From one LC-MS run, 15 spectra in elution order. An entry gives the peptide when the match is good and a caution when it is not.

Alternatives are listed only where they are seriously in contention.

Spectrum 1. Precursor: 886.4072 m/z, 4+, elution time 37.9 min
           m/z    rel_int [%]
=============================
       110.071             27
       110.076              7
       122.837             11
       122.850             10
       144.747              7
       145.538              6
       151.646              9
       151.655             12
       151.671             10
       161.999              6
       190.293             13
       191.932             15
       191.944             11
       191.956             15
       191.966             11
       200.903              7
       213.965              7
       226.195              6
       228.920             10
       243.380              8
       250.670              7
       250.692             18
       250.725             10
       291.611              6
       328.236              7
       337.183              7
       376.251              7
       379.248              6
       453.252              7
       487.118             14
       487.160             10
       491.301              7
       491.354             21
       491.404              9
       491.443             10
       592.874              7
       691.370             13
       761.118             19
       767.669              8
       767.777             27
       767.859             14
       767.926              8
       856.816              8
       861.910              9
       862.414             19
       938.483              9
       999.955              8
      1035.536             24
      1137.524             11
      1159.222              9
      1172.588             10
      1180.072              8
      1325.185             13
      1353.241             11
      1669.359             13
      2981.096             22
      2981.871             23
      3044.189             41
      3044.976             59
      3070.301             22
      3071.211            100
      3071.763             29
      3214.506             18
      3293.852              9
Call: [+304.2071]-ANSNLTLT[+79.9663]DTEHENTETDHPSSLQNHPR - unlikely, 20% / [+304.2071]-ANSNLTLTDT[+79.9663]EHENTETDHPSSLQNHPR - unlikely, 20% / [+304.2071]-ANSNLT[+79.9663]LTDTEHENTETDHPSSLQNHPR - unlikely, 10%
Annotated peaks (best match):
110.07: imm H
376.25: b1
691.37: b4
861.91: p-H3PO4++++
938.48: y8
999.96: y17++
1035.54: y9
1172.59: y10

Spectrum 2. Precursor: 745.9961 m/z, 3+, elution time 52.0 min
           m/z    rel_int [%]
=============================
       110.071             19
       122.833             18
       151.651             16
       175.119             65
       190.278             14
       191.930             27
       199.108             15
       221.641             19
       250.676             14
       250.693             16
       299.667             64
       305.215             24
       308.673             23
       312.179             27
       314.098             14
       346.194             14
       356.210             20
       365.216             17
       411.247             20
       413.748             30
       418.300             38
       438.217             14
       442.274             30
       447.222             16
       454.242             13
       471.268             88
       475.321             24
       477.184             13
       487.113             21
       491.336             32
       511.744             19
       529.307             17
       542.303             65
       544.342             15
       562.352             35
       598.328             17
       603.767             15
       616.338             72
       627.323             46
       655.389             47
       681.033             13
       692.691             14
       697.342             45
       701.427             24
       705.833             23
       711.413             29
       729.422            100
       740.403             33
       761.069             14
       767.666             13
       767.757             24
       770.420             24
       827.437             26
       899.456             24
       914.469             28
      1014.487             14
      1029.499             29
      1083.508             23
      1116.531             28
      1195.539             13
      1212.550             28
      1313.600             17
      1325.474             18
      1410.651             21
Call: [+304.2071]-IGSM[+15.9949]S[+79.9663]DESDSSLSEVHR - likely, 70% / [+304.2071]-IGS[+79.9663]M[+15.9949]SDESDSSLSEVHR - unlikely, 25%
Taxon: Mus musculus
Annotated peaks (best match):
110.07: imm H
175.12: y1
305.22: tag ion
312.18: y2
411.25: y3
418.30: b1
475.32: b2
544.34: b3-H2O
562.35: b3
627.32: y5
740.40: y6
827.44: y7
914.47: y8
1029.50: y9
1116.53: y10

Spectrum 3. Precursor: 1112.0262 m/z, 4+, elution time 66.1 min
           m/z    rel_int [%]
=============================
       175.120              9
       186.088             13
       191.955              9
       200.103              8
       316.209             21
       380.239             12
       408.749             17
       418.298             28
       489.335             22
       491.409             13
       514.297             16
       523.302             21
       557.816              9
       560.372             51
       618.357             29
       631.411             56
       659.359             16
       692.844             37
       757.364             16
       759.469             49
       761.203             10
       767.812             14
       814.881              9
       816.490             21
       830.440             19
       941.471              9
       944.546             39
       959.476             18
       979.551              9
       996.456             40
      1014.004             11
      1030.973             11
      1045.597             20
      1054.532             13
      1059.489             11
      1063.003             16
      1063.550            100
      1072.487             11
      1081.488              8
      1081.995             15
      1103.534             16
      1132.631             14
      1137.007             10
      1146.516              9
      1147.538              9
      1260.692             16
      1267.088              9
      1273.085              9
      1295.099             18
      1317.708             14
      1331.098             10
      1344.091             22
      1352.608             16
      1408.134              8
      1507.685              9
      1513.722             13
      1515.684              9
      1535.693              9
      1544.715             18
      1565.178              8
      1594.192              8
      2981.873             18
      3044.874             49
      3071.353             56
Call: [+304.2071]-LAAAQGQTSQGPTQDGGALETS[+79.9663]PHEDEPRGDEPDVASVSR - probable, 95%
Formula: C173[13C]7H288N53[15N]2O74P
Monoisotopic mass: 4444.0377 Da
Mass error: +8.5 ppm
Intensity explained: 53%
Taxon: Mus musculus
Annotated peaks:
175.12: y1
186.09: QG internal
200.10: AQ internal
418.30: b1
489.34: b2
560.37: b3
618.36: y6
631.41: b4
692.84: y13++
757.36: y14++
759.47: b5
814.88: y15++
816.49: b6
830.44: y8
941.47: y9-H2O
944.55: b7
959.48: y9
996.46: y18++
1030.97: y19-H3PO4++
1045.60: b8
1081.49: y20-H3PO4++
1082.00: y20-H3PO4++ M+1
1132.63: b9
1260.69: b10
1295.10: y25-H3PO4++
1317.71: b11
1344.09: y25++
1352.61: y26-H3PO4++
1513.72: y14
1515.68: y29-H3PO4++

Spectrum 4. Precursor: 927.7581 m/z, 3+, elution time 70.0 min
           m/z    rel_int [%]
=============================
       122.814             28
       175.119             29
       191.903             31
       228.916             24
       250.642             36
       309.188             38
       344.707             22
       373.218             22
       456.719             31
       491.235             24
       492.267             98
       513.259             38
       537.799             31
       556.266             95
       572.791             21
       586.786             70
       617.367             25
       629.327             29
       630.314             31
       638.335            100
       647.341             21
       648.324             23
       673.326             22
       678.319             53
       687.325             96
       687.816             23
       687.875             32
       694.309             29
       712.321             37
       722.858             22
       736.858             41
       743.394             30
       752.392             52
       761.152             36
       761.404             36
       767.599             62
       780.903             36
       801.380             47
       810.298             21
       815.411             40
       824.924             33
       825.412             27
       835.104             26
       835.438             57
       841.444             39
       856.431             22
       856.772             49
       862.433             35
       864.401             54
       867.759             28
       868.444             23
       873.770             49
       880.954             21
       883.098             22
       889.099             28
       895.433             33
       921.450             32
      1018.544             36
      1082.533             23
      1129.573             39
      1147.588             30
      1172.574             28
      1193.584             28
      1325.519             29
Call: [+304.2071]-RSS[+79.9663]AGSLESNVEGSIISS[+79.9663]PHM[+15.9949]R - likely, 80% / [+304.2071]-RS[+79.9663]SAGSLESNVEGSIISS[+79.9663]PHM[+15.9949]R - unlikely, 15%
Taxon: Mus musculus
Annotated peaks (best match):
175.12: y1
309.19: b3-H3PO4++
344.71: b4-H3PO4++
373.22: b5-H3PO4++
456.72: b6-H2O++
492.27: y4-CH4SO
513.26: b7-H2O++
537.80: b8-H3PO4++
556.27: y4
586.79: b8++
617.37: b3-H3PO4
638.34: b10-H3PO4++
678.32: b10-H2O++
687.33: b10++
687.88: b11-H3PO4++
712.32: y6-H3PO4
736.86: b11++
752.39: b12-H3PO4++
780.90: b13-H3PO4++
801.38: b12++
810.30: y6
825.41: y7-H3PO4
864.40: b14-H2O++
880.95: b15-H3PO4++
1082.53: y10-H3PO4
1172.57: b8

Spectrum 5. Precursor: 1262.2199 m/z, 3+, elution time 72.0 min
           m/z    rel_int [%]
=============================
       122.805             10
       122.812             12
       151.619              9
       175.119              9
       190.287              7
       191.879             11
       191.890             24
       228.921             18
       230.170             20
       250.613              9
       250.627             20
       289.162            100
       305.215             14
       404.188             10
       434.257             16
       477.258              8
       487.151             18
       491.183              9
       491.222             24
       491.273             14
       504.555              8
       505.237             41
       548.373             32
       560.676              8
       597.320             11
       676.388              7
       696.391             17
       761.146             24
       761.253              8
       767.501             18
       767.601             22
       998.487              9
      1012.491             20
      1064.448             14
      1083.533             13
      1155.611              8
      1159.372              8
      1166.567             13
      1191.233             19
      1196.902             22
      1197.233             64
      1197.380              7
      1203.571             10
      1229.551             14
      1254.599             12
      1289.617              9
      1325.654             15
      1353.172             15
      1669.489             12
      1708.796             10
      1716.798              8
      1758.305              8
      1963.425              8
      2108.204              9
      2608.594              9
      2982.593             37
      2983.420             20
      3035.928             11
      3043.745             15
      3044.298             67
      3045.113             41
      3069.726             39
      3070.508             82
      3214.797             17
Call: [+304.2071]-EYVSNDAT[+79.9663]QS[+79.9663]DDEEK[+304.2071]LQSQQTDTDGGR - likely, 75% / [+304.2071]-EYVSNDATQSDDEEK[+304.2071]LQS[+79.9663]QQT[+79.9663]DTDGGR - unlikely, 5%
Annotated peaks (best match):
175.12: y1
289.16: y3
305.22: tag ion
404.19: y4
434.26: b1
505.24: y5
597.32: b2
696.39: b3
1012.49: b6
1083.53: b7
1166.57: b8-H3PO4
1229.55: p-H3PO4+++

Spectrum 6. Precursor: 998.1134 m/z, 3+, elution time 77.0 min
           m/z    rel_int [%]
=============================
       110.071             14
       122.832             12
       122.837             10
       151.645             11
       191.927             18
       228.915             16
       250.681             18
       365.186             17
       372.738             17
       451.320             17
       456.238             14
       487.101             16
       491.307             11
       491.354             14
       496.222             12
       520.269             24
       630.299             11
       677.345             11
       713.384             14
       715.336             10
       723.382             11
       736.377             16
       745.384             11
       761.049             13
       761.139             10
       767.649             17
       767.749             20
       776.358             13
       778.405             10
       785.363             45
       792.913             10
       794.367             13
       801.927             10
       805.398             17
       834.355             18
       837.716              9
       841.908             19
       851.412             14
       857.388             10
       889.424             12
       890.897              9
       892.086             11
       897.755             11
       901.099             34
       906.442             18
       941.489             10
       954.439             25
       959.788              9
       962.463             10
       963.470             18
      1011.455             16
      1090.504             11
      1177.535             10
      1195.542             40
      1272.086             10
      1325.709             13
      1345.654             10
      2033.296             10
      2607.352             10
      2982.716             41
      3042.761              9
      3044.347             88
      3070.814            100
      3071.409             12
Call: [+304.2071]-EENQTGPTTT[+79.9663]PS[+79.9663]DTQDLDM[+15.9949]K[+304.2071] - unlikely, 35% / [+304.2071]-EENQTGPTTT[+79.9663]PSDT[+79.9663]QDLDM[+15.9949]K[+304.2071] - unlikely, 15% / [+304.2071]-EENQTGPTT[+79.9663]TPS[+79.9663]DTQDLDM[+15.9949]K[+304.2071] - unlikely, 10% / [+304.2071]-EENQTGPT[+79.9663]TTPS[+79.9663]DTQDLDM[+15.9949]K[+304.2071] - unlikely, 10%
Annotated peaks (best match):
451.32: y1
677.35: b3
713.38: y3
805.40: b4
889.42: b5-NH3
906.44: b5
941.49: y5
963.47: b6
1345.65: b10-H3PO4

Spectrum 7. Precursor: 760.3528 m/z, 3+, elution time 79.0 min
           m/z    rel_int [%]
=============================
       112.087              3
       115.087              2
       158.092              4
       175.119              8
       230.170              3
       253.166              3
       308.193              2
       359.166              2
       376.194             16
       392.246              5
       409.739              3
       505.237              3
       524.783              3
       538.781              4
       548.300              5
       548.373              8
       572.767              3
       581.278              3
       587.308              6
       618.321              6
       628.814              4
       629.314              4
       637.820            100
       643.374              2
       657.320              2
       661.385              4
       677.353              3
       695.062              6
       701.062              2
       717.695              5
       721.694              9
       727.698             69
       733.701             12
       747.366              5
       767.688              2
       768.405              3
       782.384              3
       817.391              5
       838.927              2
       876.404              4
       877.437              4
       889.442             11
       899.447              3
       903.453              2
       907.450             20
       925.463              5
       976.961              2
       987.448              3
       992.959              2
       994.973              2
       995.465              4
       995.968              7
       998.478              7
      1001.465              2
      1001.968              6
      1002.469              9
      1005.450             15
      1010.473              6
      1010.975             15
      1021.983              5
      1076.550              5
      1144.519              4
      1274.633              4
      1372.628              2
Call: [+304.2071]-SSS[+79.9663]LMDIREEELEGGSR - likely, 70% / [+304.2071]-SS[+79.9663]SLMDIREEELEGGSR - unlikely, 25%
Taxon: Mus musculus
Annotated peaks (best match):
112.09: imm R-NH3
158.09: y1-NH3
175.12: y1
359.17: y4-NH3
376.19: y4
392.25: b1
505.24: y5
548.30: b3-H3PO4
572.77: y10-NH3++
581.28: y10++
618.32: y6
661.39: b4-H3PO4
727.70: p-H3PO4+++
747.37: y7
782.38: b11-H3PO4++
817.39: y14++
838.93: b12-H3PO4++
876.40: y8
903.45: b13-H3PO4++
907.45: b6-H3PO4
1005.45: y9
1144.52: y10-NH3
1372.63: y12-NH3

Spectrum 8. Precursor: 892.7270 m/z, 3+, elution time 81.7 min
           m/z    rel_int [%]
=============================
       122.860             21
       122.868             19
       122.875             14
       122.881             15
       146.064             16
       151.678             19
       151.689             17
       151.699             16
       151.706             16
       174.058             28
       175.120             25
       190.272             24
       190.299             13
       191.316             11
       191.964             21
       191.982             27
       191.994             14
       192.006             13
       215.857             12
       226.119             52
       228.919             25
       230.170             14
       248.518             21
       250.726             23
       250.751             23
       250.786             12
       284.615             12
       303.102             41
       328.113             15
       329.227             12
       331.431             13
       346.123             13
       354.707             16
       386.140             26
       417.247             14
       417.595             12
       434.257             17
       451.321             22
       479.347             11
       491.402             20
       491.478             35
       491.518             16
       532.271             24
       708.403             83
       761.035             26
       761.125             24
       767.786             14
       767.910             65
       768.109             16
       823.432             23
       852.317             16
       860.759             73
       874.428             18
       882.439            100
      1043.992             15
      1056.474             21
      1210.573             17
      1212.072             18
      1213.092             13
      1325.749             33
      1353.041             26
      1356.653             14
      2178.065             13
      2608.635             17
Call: [+42.0106]-METDAPQPGLAS[+79.9663]PDSPHDPC[+57.0215]K[+304.2071] - likely, 75% / [+42.0106]-METDAPQPGLASPDS[+79.9663]PHDPC[+57.0215]K[+304.2071] - unlikely, 15%
Taxon: Mus musculus
Annotated peaks (best match):
146.06: a1
174.06: b1
303.10: b2
328.11: ETD-H2O internal
346.12: ETD internal
354.71: y3++
386.14: b3-H2O
451.32: y1
708.40: y3
823.43: y4
882.44: y14-H3PO4++
1043.99: y16++
1356.65: y9

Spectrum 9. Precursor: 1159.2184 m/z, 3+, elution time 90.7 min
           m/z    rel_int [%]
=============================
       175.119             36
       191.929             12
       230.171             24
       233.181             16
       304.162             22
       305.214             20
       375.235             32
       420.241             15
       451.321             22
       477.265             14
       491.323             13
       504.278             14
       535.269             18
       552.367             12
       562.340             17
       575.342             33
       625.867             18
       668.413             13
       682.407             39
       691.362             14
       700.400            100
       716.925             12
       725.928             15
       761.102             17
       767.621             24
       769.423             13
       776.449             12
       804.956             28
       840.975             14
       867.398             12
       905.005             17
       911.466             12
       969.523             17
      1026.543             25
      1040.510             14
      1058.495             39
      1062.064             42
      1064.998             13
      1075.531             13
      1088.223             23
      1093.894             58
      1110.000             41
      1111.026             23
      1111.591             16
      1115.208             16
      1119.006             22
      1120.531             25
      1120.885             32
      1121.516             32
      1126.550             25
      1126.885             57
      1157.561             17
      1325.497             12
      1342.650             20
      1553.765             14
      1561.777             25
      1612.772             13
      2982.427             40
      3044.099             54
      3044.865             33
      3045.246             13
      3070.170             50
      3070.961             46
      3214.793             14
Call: [+304.2071]-S[+79.9663]VK[+304.2071]EDTLSTGAEENAVC[+57.0215]ES[+79.9663]PVETVR - probable, 85% / [+304.2071]-SVK[+304.2071]EDT[+79.9663]LSTGAEENAVC[+57.0215]ES[+79.9663]PVETVR - unlikely, 10%
Formula: C126[13C]14H235N33[15N]4O58P2S
Monoisotopic mass: 3474.6124 Da
Mass error: +6.0 ppm
Intensity explained: 42%
Taxon: Mus musculus
Annotated peaks (best match):
175.12: y1
305.21: tag ion
375.24: y3
504.28: y4
575.34: b5-H3PO4++
625.87: b6-H3PO4++
682.41: b7-H3PO4++
700.40: y6
725.93: b8-H3PO4++
769.42: y7-H3PO4
776.45: b9-H3PO4++
804.96: b10-H3PO4++
867.40: y7
905.01: b12-H3PO4++
969.52: b13-H3PO4++
1026.54: b14-H3PO4++
1058.50: y9-H3PO4
1062.06: b15-H3PO4++
1075.53: b14++
1111.59: b16-H3PO4++
1126.55: p-H3PO4+++
1126.89: p-H3PO4+++ M+1
1157.56: y10-H3PO4
1342.65: y12-H3PO4

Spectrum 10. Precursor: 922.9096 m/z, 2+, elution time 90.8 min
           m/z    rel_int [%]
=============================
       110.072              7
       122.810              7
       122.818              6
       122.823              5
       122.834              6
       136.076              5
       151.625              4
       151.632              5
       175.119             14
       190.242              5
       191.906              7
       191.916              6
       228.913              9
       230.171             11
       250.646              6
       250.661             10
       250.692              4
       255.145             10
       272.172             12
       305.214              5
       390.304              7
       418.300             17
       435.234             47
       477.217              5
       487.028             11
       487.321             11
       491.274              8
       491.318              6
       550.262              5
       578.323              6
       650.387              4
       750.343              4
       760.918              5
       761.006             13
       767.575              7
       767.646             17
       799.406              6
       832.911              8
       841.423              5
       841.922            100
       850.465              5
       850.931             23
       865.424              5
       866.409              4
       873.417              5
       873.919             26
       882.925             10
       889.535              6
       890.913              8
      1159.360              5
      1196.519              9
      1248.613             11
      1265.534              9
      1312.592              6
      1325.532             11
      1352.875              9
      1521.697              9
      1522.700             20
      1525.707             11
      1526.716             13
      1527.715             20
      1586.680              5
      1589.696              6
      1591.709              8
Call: [+304.2071]-LS[+79.9663]YAEM[+15.9949]AEDYPR - confident, 99%
Formula: C71[13C]7H119N16[15N]2O29PS
Monoisotopic mass: 1843.8024 Da
Mass error: +1.2 ppm
Intensity explained: 28%
Annotated peaks:
136.08: imm Y
175.12: y1
255.15: y2-NH3
272.17: y2
305.21: tag ion
390.30: a1
418.30: b1
435.23: y3
487.32: b2-H3PO4
550.26: y4
650.39: b3-H3PO4
750.34: y6
850.47: b5-H3PO4
873.92: p-H3PO4++
890.91: p-CH4SO++
1196.52: y10-CH4SO

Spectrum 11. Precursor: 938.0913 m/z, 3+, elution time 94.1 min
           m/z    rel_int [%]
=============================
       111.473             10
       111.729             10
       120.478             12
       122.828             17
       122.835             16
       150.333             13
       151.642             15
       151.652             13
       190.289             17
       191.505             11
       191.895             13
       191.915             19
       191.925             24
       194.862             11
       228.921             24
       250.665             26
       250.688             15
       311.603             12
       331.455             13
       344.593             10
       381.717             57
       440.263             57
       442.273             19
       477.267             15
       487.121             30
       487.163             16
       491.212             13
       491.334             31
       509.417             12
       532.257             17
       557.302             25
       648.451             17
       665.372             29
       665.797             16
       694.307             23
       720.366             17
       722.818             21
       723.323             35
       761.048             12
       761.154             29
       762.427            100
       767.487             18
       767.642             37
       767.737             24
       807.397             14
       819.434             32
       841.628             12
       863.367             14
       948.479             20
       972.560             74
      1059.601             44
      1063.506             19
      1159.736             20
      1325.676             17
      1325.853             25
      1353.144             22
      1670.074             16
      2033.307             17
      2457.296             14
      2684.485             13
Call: [+304.2071]-HDYVEDS[+79.9663]S[+79.9663]EGGLSPLPPQPPAR - likely, 75% / [+304.2071]-HDYVEDSS[+79.9663]EGGLS[+79.9663]PLPPQPPAR - unlikely, 10% / [+304.2071]-HDYVEDS[+79.9663]SEGGLS[+79.9663]PLPPQPPAR - unlikely, 10%
Taxon: Mus musculus
Annotated peaks (best match):
381.72: y7++
440.26: y4
442.27: b1
532.26: b6++
557.30: b2
665.37: y6
720.37: b3
762.43: y7
819.43: b4
948.48: b5
972.56: y9
1059.60: y10
1063.51: b6

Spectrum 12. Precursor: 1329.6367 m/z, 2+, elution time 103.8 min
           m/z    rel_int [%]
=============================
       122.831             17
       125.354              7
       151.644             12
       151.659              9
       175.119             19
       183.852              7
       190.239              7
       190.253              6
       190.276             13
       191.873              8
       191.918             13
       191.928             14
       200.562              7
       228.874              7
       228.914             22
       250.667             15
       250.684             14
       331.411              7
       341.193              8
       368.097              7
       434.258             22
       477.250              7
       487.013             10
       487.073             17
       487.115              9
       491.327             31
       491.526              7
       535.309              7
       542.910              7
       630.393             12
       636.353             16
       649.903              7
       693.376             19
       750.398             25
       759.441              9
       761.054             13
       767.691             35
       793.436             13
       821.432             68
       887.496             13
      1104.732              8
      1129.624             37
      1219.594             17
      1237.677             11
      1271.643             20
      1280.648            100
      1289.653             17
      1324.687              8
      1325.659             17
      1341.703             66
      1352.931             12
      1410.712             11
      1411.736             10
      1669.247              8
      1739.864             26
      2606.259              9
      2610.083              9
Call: [+304.2071]-ETTGGAPTMS[+79.9663]PDLEQEQLTIR - probable, 95%
Formula: C102[13C]7H182N27[15N]2O43PS
Monoisotopic mass: 2657.2580 Da
Mass error: +0.3 ppm
Intensity explained: 50%
Taxon: Mus musculus
Annotated peaks:
175.12: y1
434.26: b1
535.31: b2
630.39: y5
636.35: b3
693.38: b4
750.40: b5
759.44: y6
793.44: a6
821.43: b6
887.50: y7
1129.62: y9
1219.59: b10-H3PO4
1280.65: p-H3PO4++
1324.69: y11-NH3
1341.70: y11
1739.86: y15-H3PO4

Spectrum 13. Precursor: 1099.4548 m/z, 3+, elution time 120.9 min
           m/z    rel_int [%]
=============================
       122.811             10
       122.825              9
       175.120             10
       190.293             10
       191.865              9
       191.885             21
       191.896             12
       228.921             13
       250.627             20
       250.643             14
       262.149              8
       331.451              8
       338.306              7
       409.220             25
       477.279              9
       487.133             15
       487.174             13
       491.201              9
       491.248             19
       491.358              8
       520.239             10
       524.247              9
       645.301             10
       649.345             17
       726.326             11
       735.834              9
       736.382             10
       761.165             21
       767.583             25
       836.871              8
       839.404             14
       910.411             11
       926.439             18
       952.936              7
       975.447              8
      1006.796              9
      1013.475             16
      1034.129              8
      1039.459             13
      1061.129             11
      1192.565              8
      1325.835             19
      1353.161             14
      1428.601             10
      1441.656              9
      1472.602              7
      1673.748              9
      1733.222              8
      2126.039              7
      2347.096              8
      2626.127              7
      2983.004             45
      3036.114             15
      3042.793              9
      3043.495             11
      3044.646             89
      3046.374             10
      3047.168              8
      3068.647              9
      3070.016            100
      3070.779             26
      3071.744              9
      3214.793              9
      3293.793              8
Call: [+304.2071]-SEQSS[+79.9663]M[+15.9949]SIEFGQES[+79.9663]PEHSLAMDFSR - possible, 50% / [+304.2071]-SEQSSM[+15.9949]S[+79.9663]IEFGQES[+79.9663]PEHSLAMDFSR - possible, 45%
Taxon: Mus musculus
Annotated peaks (best match):
175.12: y1
262.15: y2
409.22: y3
524.25: y4
645.30: y11++
649.35: b3
726.33: y6
736.38: b4
836.87: y15-H3PO4++
839.40: y7
910.41: y16-H3PO4++
926.44: y8
1039.46: b7-H3PO4

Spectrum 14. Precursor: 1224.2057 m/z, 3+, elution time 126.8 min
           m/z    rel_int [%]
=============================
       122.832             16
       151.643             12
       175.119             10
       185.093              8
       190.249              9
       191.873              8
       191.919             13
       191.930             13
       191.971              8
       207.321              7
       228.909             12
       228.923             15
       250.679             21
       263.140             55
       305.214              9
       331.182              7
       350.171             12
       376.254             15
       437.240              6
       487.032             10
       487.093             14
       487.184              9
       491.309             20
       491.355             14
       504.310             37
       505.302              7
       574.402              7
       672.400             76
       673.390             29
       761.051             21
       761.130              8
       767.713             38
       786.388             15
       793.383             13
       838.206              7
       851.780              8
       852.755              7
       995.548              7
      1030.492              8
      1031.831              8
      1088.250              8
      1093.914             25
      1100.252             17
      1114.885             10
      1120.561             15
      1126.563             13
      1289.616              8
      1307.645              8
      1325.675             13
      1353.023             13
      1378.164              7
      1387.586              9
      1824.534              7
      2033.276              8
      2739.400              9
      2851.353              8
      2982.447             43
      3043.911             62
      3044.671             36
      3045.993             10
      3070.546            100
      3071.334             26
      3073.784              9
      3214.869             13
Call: [+304.2071]-AQPAPPELNS[+79.9663]ESEDYSPSSSETVRS[+79.9663]PNSPF - unlikely, 30% / [+304.2071]-AQPAPPELNSESEDYS[+79.9663]PSSSETVRS[+79.9663]PNSPF - unlikely, 25% / [+304.2071]-AQPAPPELNSESEDYSPS[+79.9663]SSETVRS[+79.9663]PNSPF - unlikely, 10% / [+304.2071]-AQPAPPELNSES[+79.9663]EDYSPSSSETVRS[+79.9663]PNSPF - unlikely, 10%
Annotated peaks (best match):
263.14: y2
305.21: tag ion
350.17: y3
376.25: b1
437.24: PPEL internal
504.31: b2
672.40: b4
786.39: y7-H3PO4
995.55: b7
1289.62: y12-H3PO4
1387.59: y12

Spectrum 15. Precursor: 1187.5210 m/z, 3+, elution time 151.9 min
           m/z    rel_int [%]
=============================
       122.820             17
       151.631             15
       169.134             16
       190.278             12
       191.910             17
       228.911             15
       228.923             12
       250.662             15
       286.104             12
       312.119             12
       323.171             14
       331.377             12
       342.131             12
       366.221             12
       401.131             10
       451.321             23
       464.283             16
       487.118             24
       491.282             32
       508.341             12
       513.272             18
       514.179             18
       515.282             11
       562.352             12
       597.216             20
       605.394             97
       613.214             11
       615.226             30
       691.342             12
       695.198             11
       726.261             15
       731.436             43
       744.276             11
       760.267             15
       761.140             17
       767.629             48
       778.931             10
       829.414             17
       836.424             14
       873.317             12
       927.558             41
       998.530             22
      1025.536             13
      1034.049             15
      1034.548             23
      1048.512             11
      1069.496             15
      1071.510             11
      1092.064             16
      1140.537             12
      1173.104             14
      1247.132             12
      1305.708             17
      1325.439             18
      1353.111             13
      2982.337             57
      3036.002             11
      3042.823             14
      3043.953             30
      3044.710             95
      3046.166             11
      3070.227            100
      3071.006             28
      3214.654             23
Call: [+42.0106]-ASES[+79.9663]DTEEFYDAPEDVHLGTGYPVGS[+79.9663]PGK[+304.2071] - possible, 50% / [+42.0106]-AS[+79.9663]ESDTEEFYDAPEDVHLGTGYPVGS[+79.9663]PGK[+304.2071] - unlikely, 35%
Taxon: Mus musculus
Annotated peaks (best match):
312.12: b3-H2O
342.13: PED internal
366.22: y5-H3PO4++
451.32: y1
464.28: y7-H3PO4++
508.34: y2
513.27: y7++
514.18: b5-H3PO4
605.39: y3
615.23: b6-H3PO4
691.34: PEDVHL internal
695.20: b6-H2O
731.44: y5-H3PO4
829.41: y5
873.32: b8-H3PO4
927.56: y7-H3PO4
998.53: y17-H3PO4++
1025.54: y7
1034.05: y18-H3PO4++
1034.55: y18-H3PO4++ M+1
1140.54: y19++
1305.71: y11-H3PO4

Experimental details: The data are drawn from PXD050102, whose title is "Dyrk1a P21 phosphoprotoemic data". Sample organism: Mus musculus. Whole brains snap-frozen, trypsin-digested, fractionated by solid-phase extraction; phosphopeptides enriched by site-specific antibody immunoaffinity (protein A beads); LC-MS/MS on Orbitrap Fusion. Sample details: material: whole brain; time: postnatal day 21; extract: phosphopeptide immunoaffinity enrichment. The peptides result from digestion with trypsin. Note that the data were acquired on Orbitrap Fusion with HCD fragmentation.